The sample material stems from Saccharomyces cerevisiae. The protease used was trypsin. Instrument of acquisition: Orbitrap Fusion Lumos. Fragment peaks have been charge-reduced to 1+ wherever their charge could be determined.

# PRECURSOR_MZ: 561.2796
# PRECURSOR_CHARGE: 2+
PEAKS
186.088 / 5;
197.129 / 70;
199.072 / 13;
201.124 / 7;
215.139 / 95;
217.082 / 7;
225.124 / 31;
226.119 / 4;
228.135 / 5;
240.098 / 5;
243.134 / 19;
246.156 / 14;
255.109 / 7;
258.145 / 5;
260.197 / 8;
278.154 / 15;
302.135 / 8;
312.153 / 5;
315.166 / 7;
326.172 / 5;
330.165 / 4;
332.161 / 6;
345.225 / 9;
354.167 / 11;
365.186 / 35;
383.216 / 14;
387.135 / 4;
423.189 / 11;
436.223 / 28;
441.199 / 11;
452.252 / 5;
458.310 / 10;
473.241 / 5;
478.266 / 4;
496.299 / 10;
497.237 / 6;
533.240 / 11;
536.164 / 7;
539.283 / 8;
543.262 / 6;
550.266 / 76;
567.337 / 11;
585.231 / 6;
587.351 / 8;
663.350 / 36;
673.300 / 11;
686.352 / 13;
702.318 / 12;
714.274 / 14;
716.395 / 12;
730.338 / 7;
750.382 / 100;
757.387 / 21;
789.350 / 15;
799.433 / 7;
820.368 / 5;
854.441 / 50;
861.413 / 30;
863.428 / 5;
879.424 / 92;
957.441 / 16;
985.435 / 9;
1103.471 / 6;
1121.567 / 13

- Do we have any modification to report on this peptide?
  None.

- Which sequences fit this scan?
  ELESINASMK - high, 99%

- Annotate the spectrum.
  NA internal 186.088, ES-H2O internal 199.072, SI internal 201.124, a2 215.139, ES internal 217.082, b2-H2O 225.124, IN internal 228.135, b2 243.134, y2 278.154, LES-H2O internal 312.153, SIN internal 315.166, LES internal 330.165, b3-H2O 354.167, y3 365.186, y4 436.223, b4-H2O 441.199, y5-NH3 533.240, y5 550.266, y6 663.350, y7 750.382, y8-H2O 861.413, y8 879.424, b9-H2O 957.441

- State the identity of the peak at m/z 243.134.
  The ion b2 gives the peak at m/z 243.134; it corresponds to the first 2 residues (EL), charge 1+.

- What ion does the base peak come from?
  For m/z 750.382, the assignment is y7: the last 7 residues (SINASMK), charge 1+.

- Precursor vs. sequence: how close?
  The error is +1.1 ppm, given a calculated m/z of 561.2790.